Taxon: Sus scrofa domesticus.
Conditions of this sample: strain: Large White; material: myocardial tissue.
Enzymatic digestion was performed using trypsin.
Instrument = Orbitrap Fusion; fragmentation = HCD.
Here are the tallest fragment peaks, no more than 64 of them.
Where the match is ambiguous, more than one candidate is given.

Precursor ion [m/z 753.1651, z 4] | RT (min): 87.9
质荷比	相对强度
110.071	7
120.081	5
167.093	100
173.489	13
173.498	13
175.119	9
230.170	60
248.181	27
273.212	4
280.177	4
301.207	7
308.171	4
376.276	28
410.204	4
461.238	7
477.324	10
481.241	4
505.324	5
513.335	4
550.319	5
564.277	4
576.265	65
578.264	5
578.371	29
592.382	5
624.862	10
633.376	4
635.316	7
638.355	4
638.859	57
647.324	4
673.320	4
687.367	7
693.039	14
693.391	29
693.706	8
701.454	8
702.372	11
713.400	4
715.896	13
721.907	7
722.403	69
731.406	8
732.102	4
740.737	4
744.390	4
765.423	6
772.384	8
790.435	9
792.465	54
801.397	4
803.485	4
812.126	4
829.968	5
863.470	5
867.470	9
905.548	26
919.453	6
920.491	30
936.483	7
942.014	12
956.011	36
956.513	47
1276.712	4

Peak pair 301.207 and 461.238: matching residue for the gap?
A gap of 160.031 fits cysteine (C) with carbamidomethylation, residue mass 160.031.

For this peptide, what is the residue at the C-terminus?
Lysine, K.

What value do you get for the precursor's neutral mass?
3008.631 Da, calculated as (m/z − 1.00728) × 4.

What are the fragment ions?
{"y1+ +K(+229.16)": 376.276, "y2+ +T": 477.324, "y3+ +T": 578.371, "y4+ +D": 693.391, "y5+ +V": 792.465, "y6+ +I": 905.548, "y7++ +H(+57.02)": 550.319, "y12++": 790.435, "y14++ +PG": 867.470, "y18+++": 812.126, "b1+ +(+229.16)-A": 301.207, "b2+ +C(+57.02)": 461.238, "b3+ +D": 576.265, "b4+ +P": 673.320, "b5+ +V": 772.384, "b6+ +F": 919.453, "b7+ +K(+229.16)": 1276.712, "b7++": 638.859, "b9++ +PG": 715.896, "b12++ +PPT": 863.470, "b13++ +N": 920.491, "b14++ +A": 956.011, "b15+++ +H(+57.02)": 702.372, "a1+": 273.212, "a5+": 744.390, "internal H(+57.02)I-CO": 280.177, "internal H(+57.02)I": 308.171, "internal PPTN": 410.204, "internal PPTNA": 481.241, "internal PGPPTN": 564.277, "internal PTNAH(+57.02)": 578.264, "internal PVFK(+229.16)": 701.454, "imm. H": 110.071, "imm. F": 120.081, "tag ion": 230.170, "b14++ isotope": 956.513}

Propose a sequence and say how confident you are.
(+229.16)-AC(+57.02)DPVFK(+229.16)PGPPTNAH(+57.02)IVDTTK(+229.16)
Confidence: 90%
Could also be: nothing close